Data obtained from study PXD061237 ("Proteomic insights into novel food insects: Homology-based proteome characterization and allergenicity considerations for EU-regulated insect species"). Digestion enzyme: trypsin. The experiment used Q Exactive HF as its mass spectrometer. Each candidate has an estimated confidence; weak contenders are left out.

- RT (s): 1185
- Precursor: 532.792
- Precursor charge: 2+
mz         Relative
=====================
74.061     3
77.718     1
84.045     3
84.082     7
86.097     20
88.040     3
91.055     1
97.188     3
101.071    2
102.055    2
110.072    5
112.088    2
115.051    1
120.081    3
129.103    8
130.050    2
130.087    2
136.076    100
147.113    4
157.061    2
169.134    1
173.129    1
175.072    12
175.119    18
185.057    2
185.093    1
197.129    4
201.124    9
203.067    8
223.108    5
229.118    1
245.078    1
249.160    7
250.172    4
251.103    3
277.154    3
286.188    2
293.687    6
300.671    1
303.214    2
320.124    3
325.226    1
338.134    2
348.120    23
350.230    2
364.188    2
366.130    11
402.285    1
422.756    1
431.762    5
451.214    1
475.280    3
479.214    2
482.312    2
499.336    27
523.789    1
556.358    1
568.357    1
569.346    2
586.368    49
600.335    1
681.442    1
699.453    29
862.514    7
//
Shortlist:
- DSYLSPVKR (very high, 99%)
PTMs: none
Molecular formula: C47H77N13O15
Intensity explained: 88%
Bond coverage: 8 of 8
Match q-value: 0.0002
Measured neutral mass: 1063.569 Da
Residues whose order the peaks leave open: none
Annotation: 84.082 [imm(K-17)] | 86.097 [imm(L/I)] | 88.040 [a1] | 112.088 [imm(R-17)] | 136.076 [imm(Y)] | 169.134 [internal-PV-28] | 173.129 [internal-LS-28] | 175.072 [a2] | 175.119 [y1] | 185.057 [b2-18] | 185.093 [internal-SP] | 197.129 [internal-PV] | 201.124 [internal-LS] | 203.067 [b2] | 223.108 [internal-SY-28] | 249.160 [internal-YL-28] | 250.172 [y4^2] | 251.103 [internal-SY] | 277.154 [internal-YL] | 286.188 [y2-17] | 293.687 [y5^2] | 303.214 [y2] | 325.226 [internal-PVK] | 338.134 [a3] | 348.120 [b3-18] | 350.230 [y6^2] | 364.188 [internal-SYL] | 366.130 [b3] | 402.285 [y3] | 422.756 [y7-18^2] | 431.762 [y7^2] | 475.280 [y8^2] | 479.214 [b4] | 482.312 [y4-17] | 499.336 [y4] | 523.789 [p-18^2] | 568.357 [y5-18] | 569.346 [y5-17] | 586.368 [y5] | 681.442 [y6-18] | 699.453 [y6] | 862.514 [y7]